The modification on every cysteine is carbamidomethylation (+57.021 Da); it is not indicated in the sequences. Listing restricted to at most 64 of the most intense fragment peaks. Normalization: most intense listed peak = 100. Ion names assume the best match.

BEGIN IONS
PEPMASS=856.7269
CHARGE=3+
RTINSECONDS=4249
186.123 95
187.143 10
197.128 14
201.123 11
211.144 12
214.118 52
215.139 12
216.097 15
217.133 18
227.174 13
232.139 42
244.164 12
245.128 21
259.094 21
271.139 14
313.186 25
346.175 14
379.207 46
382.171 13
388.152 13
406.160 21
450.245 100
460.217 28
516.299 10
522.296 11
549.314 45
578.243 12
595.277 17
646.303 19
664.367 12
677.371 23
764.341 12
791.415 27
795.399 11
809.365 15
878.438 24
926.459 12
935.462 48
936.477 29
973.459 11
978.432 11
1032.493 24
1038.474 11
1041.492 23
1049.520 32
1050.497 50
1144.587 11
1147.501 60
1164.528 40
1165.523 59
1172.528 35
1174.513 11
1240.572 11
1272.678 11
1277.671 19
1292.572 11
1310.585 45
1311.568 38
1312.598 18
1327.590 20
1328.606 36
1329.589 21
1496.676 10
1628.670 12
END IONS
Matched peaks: no assignments
Suggested sequence: no peptide assigned

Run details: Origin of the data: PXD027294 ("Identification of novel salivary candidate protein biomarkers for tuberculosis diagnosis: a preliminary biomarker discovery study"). The sample comes from Homo sapiens. Saliva from people presenting with symptoms suggestive of tuberculosis was profiled by label-free shotgun proteomics to find candidate diagnostic protein biomarkers. Eleven confirmed TB cases were age-matched with eleven patients with other respiratory diseases, and pooled TB and non-TB samples were also run. Sample conditions: material: saliva. For digestion, trypsin was used. Measured on Q Exactive (HCD).